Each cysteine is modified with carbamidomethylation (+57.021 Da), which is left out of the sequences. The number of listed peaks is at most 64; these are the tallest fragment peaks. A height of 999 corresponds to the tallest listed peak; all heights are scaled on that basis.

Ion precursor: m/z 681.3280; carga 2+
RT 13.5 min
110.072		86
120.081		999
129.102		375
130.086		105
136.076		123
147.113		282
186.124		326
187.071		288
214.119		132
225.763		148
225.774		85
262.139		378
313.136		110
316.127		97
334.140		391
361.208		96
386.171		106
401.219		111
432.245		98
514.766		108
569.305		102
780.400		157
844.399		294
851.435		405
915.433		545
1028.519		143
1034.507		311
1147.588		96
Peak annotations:
- 120.081: imm F
- 915.433: y8
- 851.435: y8-64
- 334.140: b3
- 262.139: y2
- 129.102: y1-18
- 844.399: y7
- 187.071: b2
- 147.113: y1
- 780.400: y7-64
- 1028.519: y9
- 514.766: y9^2
- 130.086: y1-17
- 569.305: y5
- 432.245: y4
- 316.127: b3-18
- 361.208: y3
- 110.072: imm H
Possible peptides:
1) EGFLAM[Oxidation]QHAVDK: 99%
Mods: oxidation on M6
Elemental formula: C59H92N16O19S
Monoisotopic mass: 1360.6445 Da
Precursor mass error: -2.3 ppm
Cleavages seen: 9 of 11
Protein match: Phospholipid-transporting ATPase ABCA3 (Abca3, Q8R420)

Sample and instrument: Sample species: Mus musculus. Conditions of this sample: strain: NIH3T3; material: cell lysate; extract: biotinylated 20(S)-hydroxycholesterol probe pulldown. Digestion protease: trypsin. The technique used to fragment the peptides was HCD.